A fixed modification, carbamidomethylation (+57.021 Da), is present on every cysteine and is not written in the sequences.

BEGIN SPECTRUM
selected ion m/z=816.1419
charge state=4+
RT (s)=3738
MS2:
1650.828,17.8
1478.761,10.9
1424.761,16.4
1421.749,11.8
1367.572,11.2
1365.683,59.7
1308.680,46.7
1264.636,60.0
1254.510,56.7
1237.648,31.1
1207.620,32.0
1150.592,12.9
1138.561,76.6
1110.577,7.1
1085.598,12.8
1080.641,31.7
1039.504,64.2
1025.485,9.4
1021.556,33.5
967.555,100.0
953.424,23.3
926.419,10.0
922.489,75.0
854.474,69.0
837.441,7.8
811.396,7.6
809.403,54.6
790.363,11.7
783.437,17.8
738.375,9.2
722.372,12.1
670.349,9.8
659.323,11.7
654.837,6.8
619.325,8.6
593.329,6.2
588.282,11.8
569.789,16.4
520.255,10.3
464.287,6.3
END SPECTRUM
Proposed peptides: {"IAEERPDVEVVAINDPFIDGEYMAYMFK": 0.90}
Elemental formula: C148H221N33O46S2
Calculated monoisotopic mass: 3260.5410 Da
Mass error: -0.8 ppm
Matched intensity: 39%
Bond coverage: 12 of 27
Precursor neutral mass: 3260.538 Da
Residues whose order the peaks leave open: I1-D7, V8-E9, N14-D15, P16-I18, D19-E21, Y25-K28
Assignments:
- 588.282: y4
- 659.323: y5
- 790.363: y6
- 953.424: y7
- 1254.510: y10
- 811.396: b7
- 1039.504: b9
- 520.255: b9^2
- 1138.561: b10
- 569.789: b10^2
- 1237.648: b11
- 619.325: b11^2
- 1308.680: b12
- 654.837: b12^2
- 1421.749: b13
- 1650.828: b15
- 1110.577: a10
Apparently also in the isolation window: KANLQDIAILTGGEVISEELGFK/3 at m/z 815.78, with y4 464.287, y5 593.329, b6 670.349, y6 722.372, b7 783.437, y7 809.403, b8 854.474, y8 922.489, b9 967.555, y9 1021.556, b10 1080.641, y10 1150.592, y11 1207.620, y12 1264.636, y13 1365.683, y14 1478.761

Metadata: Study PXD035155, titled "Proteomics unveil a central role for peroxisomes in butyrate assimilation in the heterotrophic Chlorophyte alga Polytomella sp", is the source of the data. Organism of origin: Polytomella sp. SAG 198.80. Digested with trypsin. The spectra were recorded on Q Exactive HF.